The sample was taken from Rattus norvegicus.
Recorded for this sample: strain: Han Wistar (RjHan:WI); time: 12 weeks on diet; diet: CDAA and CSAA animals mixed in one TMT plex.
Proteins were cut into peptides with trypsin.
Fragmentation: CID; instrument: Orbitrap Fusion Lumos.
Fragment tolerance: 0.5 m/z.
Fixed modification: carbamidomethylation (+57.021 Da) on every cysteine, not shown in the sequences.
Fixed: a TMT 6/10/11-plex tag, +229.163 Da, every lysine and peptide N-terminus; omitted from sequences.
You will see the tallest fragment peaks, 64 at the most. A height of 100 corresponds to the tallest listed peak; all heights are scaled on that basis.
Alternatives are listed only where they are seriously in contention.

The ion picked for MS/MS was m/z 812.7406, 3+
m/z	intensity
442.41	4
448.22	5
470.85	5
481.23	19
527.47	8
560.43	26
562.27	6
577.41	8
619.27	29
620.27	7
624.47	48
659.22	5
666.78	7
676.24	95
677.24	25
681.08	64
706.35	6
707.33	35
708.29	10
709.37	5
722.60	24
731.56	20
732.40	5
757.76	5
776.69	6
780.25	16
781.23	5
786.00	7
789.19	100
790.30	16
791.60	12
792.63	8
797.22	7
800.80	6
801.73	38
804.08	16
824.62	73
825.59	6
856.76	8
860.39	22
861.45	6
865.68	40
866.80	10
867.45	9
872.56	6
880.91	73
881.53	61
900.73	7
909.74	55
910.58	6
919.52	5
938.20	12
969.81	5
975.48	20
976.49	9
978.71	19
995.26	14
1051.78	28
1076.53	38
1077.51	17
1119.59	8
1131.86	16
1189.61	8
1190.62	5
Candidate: NHPEPSLDQLTDALGGNLCR
Confidence in the match: very high
Elemental formula: C99[13C]4H167N30[15N]O35S; Calculated monoisotopic mass: 2435.2066 Da; Explained intensity: 74%; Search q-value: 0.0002; Protein's organism: Rattus norvegicus; Order not fixed by the main ion series: N1-H2, P3-E4, P5-D8
Fragment assignments:
| m/z | ion |
|---|---|
| 448.22 | y(3) |
| 481.23 | b(2) |
| 560.43 | b(8)^2 |
| 562.27 | y(4) |
| 619.27 | y(5) |
| 620.27 | y(5) 13C |
| 624.47 | b(9)^2 |
| 676.24 | y(6) |
| 677.24 | y(6) 13C |
| 681.08 | b(10)^2 |
| 707.33 | b(4) |
| 708.29 | b(4) 13C |
| 731.56 | b(11)^2 |
| 789.19 | b(12)^2 or y(7) |
| 824.62 | b(13)^2 |
| 860.39 | y(8) |
| 861.45 | y(8) 13C |
| 865.68 | y(16)^2 |
| 880.91 | b(14)^2 |
| 909.74 | b(15)^2 |
| 938.20 | b(16)^2 |
| 975.48 | y(9) |
| 976.49 | y(9) 13C |
| 978.71 | y(18)^2 |
| 995.26 | b(17)^2 |
| 1051.78 | b(18)^2 |
| 1076.53 | y(10) |
| 1077.51 | y(10) 13C |
| 1119.59 | b(8) |
| 1131.86 | b(19)^2 |
| 1189.61 | y(11) |
| 1190.62 | y(11) 13C |